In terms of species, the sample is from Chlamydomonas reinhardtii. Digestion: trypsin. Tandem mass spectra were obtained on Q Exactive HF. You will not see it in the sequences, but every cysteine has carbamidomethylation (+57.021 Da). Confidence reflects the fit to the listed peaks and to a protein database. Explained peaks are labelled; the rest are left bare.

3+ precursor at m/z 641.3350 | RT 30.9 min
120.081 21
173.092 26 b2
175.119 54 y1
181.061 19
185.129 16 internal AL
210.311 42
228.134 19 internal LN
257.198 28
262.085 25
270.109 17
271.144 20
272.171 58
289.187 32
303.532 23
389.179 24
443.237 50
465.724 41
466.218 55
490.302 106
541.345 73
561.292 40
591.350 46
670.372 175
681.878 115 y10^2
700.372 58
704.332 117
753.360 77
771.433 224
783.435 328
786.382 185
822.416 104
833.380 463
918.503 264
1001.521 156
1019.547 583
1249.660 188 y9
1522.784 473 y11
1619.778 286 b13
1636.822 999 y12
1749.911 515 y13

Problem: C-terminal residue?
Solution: R = arginine.

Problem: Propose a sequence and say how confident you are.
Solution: TALNCLQQYREELKR [99%]

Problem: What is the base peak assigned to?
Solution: The peak at m/z 1636.822 belongs to y12, i.e. the last 12 residues (NCLQQYREELKR), charge 1+.